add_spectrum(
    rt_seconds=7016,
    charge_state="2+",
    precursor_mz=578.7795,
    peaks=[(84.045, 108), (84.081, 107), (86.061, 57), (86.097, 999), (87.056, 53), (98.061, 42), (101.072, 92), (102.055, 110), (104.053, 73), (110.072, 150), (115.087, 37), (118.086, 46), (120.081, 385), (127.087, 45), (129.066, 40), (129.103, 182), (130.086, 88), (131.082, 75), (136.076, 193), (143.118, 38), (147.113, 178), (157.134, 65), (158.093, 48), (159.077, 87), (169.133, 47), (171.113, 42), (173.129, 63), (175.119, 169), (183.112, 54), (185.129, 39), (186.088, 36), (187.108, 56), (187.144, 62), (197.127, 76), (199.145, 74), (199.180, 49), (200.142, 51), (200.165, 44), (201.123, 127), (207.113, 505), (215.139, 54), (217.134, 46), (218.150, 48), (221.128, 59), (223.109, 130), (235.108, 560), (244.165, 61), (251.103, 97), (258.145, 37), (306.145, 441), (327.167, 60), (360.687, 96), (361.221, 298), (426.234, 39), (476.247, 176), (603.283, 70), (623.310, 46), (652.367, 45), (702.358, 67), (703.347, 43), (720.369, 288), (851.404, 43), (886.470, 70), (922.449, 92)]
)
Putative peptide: SFAMPFN[Deamidated]SVR (99%)
Precursor error: +5.3 ppm | Backbone bonds with an ion: 7 of 9 | Protein's organism: Caenorhabditis elegans | Stretches of unproven order: S1-F2, S8-V9
Fragment ions: 175.119 (y1) | 361.221 (y3) | 476.247 (y4) | 623.310 (y5) | 720.369 (y6) | 360.687 (y6++) | 851.404 (y7) | 922.449 (y8) | 235.108 (b2) | 306.145 (b3) | 158.093 (y1-NH3) | 702.358 (y6-H2O) | 703.347 (y6-NH3) | 207.113 (a2) | 187.108 (internal SV) | 104.053 (imm M) | 120.081 (imm F)

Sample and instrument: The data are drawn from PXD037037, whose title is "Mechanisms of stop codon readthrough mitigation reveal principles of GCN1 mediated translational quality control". Species listed for the study: Caenorhabditis elegans and Homo sapiens. The proteins were cleaved with trypsin. For these measurements the instrument was Q Exactive HF and fragmentation was done by HCD.